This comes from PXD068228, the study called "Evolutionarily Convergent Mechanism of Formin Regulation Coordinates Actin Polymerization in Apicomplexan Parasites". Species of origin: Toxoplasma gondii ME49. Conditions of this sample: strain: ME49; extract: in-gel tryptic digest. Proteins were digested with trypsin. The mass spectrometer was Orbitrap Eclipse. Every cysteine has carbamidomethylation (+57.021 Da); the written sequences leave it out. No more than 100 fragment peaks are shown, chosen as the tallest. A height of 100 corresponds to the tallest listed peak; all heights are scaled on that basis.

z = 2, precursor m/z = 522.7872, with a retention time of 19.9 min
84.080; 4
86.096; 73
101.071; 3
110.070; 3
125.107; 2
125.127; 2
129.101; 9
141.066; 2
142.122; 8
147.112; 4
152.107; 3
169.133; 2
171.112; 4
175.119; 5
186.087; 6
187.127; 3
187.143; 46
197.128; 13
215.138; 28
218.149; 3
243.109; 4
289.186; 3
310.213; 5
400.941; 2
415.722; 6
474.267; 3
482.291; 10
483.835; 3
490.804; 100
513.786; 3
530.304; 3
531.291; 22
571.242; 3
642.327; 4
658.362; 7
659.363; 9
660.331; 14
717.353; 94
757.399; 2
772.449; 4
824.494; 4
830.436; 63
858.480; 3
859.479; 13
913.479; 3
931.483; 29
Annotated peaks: 717.35 (y8), 86.10 (immonium L/I), 830.44 (y9), 187.14 (a2), 931.48 (y10), 215.14 (b2), 531.29 (y6), 660.33 (y7), 197.13 (b2-H2O), 129.10 (y1-H2O), 186.09 (int GQ), 415.72 (y9^2), 310.21 (b3-H2O), 147.11 (y1), 171.11 (int IG), 243.11 (int GGQ), 84.08 (immonium K-NH3), 642.33 (y7-H2O), 218.15 (y2), 474.27 (y5), 913.48 (y10-H2O), 513.79 (p-H2O^2), 289.19 (y3), 101.07 (immonium Q)
Best match: ITIGEGGQAAK
Est. probability: 99%
Other contenders: none found
Modifications: none
Matched intensity: 69%
Bonds covered: 9 of 10
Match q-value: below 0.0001
From protein: DEAD/DEAH box helicase domain-containing protein (TGME49_203220, S8F605)
Location: 439-449
Species: Toxoplasma gondii
Precursor neutral mass: 1043.560 Da
Residues whose order the peaks leave open: G7-Q8